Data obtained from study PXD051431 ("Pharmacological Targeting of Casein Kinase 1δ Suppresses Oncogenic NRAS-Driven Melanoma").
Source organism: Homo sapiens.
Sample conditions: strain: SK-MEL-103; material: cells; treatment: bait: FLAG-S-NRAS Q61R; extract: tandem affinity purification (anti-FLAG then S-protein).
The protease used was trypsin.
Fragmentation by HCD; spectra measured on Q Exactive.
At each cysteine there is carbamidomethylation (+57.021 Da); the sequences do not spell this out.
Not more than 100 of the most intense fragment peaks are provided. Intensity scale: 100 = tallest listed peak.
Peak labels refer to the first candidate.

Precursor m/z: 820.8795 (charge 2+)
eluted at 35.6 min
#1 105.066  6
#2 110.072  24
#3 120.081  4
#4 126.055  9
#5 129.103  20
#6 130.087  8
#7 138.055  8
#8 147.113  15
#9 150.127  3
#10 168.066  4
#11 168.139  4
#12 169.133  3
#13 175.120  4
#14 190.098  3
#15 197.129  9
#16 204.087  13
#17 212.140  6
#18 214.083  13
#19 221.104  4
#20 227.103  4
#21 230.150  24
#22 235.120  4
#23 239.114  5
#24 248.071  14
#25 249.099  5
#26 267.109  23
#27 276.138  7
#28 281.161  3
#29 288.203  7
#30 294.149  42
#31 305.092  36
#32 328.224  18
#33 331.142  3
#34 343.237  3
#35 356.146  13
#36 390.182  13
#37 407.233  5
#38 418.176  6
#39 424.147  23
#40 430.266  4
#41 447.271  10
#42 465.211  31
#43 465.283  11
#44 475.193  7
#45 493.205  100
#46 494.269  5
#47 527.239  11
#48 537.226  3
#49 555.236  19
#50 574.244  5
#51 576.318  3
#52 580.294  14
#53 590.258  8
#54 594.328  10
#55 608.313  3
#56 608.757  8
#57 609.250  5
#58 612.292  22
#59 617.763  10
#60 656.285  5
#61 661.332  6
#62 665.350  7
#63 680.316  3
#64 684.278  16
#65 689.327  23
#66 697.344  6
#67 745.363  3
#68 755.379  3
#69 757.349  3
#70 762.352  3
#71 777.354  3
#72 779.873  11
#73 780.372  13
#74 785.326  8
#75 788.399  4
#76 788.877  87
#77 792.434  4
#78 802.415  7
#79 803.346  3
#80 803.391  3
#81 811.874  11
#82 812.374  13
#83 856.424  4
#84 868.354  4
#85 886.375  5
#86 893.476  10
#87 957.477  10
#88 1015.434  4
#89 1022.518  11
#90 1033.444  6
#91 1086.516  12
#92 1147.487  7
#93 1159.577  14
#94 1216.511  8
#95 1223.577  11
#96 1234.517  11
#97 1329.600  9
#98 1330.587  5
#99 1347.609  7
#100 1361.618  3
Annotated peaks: 147.113 is y_1 | 294.149 is y_2 | 407.233 is y_3 | 494.269 is y_4 | 608.313 is y_5 | 755.379 is y_6 | 856.424 is y_7 | 957.477 is y_8 | 1086.516 is y_9 | 1223.577 is y_10 | 612.292 is y_10++ | 697.344 is y_12++ | 777.354 is y_13++ | 248.071 is b_2 | 305.092 is b_3 | 418.176 is b_4 | 555.236 is b_5 | 684.278 is b_6 | 785.326 is b_7 | 886.375 is b_8 | 1033.444 is b_9 | 1147.487 is b_10 | 574.244 is b_10++ | 1234.517 is b_11 | 617.763 is b_11++ | 1347.609 is b_12 | 129.103 is y_1-H2O | 130.087 is y_1-NH3 | 230.150 is y_2-CH4SO | 276.138 is y_2-H2O | 343.237 is y_3-CH4SO | 430.266 is y_4-CH4SO | 893.476 is y_8-CH4SO | 1022.518 is y_9-CH4SO | 1159.577 is y_10-CH4SO | 580.294 is y_10-CH4SO++ | 665.350 is y_12-CH4SO++ | 745.363 is y_13-CH4SO++ | 537.226 is b_5-H2O | 1015.434 is b_9-H2O | 1216.511 is b_11-H2O | 608.757 is b_11-H2O++ | 609.250 is b_11-NH3++ | 1329.600 is b_12-H2O | 1330.587 is b_12-NH3 | 390.182 is a_4 | 527.239 is a_5 | 656.285 is a_6 | 788.877 is precursor-CH4SO++ | 811.874 is precursor-H2O++ | 331.142 is internal-CGI | 110.072 is imm H | 120.081 is imm F | 812.374 is precursor-H2O++ 13C
Peptide call: SCGIHETTFNSIM[Oxidation]K (confidence 0.99)
Molecular formula: C68H109N19O24S2; Calculated mass: 1639.7334 Da; Precursor mass error: +6.7 ppm; Intensity explained: 57%; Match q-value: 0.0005; Measured neutral mass: 1639.744 Da; Order taken from the database: none